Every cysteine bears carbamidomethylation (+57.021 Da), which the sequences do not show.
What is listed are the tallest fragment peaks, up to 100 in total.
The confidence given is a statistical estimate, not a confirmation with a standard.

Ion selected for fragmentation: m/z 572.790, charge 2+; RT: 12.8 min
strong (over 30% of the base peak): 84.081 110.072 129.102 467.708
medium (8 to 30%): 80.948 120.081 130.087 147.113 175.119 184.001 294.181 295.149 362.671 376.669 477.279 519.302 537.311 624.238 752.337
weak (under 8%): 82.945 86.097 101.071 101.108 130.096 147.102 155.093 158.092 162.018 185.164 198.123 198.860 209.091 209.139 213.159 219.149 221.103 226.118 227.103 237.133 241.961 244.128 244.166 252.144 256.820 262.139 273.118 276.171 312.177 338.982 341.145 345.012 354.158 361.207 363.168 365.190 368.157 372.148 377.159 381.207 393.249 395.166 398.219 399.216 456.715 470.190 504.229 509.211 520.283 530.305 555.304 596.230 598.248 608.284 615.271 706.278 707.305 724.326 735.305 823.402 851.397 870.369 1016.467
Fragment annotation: 84.081 = imm. K-NH3 | 110.072 = imm. H | 129.102 = y1-H2O+ | 147.113 = y1+ | 294.181 = y2+ | 752.337 = b6+ | 130.087 = y1-NH3+ | 376.669 = b6++ | 120.081 = imm. F | 615.271 = b5+ | 735.305 = b6-NH3+ | 509.211 = internal-NEQH | 823.402 = a7+ | 101.108 = a1+ | 393.249 = y3+ | 1016.467 = y8+ | 244.128 = b2+ | 377.159 = internal-EQH-H2O | 598.248 = b5-NH3+ | 226.118 = b2-H2O+ | 227.103 = b2-NH3+ | 530.305 = y4+ | 276.171 = y2-H2O+ | 368.157 = b6-NH3++ | 395.166 = internal-EQH | 341.145 = b3-NH3+ | 851.397 = b7+ | 372.148 = internal-NEQ | 470.190 = b4-NH3+ | 365.190 = internal-QHV | 101.071 = imm. Q
Peptide matches:
1. KDNEQHVFK	0.99
Modified residues: none | Chemical formula: C50H77N15O16 | Share of listed intensity explained: 56% | Precursor neutral mass: 1143.565 Da | Order not shown by the fragments: N3-Q5

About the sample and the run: Taxon: Homo sapiens. The sample: material: skin, forearm (sun-exposed); extract: cellular fraction (NaCl/CHAPS). Digestion protease: trypsin. Instrument of acquisition: LTQ Orbitrap Velos.